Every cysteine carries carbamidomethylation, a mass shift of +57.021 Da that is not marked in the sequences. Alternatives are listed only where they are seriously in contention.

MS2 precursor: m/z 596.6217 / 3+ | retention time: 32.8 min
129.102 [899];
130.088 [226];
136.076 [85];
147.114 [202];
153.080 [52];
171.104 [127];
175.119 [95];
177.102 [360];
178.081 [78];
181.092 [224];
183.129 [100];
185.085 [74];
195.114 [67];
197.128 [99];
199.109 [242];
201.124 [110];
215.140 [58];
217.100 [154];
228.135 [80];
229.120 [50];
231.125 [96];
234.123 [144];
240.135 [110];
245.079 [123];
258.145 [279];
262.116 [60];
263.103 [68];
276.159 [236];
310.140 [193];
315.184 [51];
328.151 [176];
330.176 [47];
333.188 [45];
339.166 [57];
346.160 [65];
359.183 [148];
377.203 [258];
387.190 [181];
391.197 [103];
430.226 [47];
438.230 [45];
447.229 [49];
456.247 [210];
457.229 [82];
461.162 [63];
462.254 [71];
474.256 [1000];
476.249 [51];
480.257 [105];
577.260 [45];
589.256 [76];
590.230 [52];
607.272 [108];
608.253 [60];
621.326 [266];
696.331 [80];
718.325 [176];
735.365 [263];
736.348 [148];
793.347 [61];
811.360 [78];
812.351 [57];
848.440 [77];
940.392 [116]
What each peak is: 147.114 y1 +K; 276.159 y2 +E; 377.203 y3 +T; 474.256 y4 +P; 621.326 y5 +F; 735.365 y6 +N; 848.440 y7 +L; 333.188 b3 +GFK; 480.257 b4 +F; 696.331 b6 +DT; 811.360 b7 +D; 940.392 b8 +E; 129.102 y1-H2O; 130.088 y1-NH3; 258.145 y2-H2O; 456.247 y4-H2O; 457.229 y4-NH3; 229.120 y4-NH3++; 359.183 y6-H2O++; 315.184 b3-H2O; 462.254 b4-H2O; 793.347 b7-H2O; 177.102 a2; 199.109 internal PT; 228.135 internal LN; 234.123 internal NF-CO; 262.116 internal NF; 263.103 internal FD; 310.140 internal PTE-H2O; 328.151 internal PTE; 391.197 internal KFD
Suggested sequence: GFKFDTDELNFPTEK - near certain, 99%
Mods: none; Chemical formula: C82H118N18O27; Error: +1.1 ppm; Backbone bonds with an ion: 11 of 14; Neutral mass: 1786.843 Da; Order not fixed by the main ion series: G1-K3, D5-T6

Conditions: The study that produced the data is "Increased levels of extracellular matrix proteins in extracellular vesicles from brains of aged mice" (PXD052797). Species sampled: Mus musculus. Recorded for this sample: strain: C57BL/6J; material: brain extracellular vesicles. The protease here was trypsin. MS instrument: Q Exactive HF.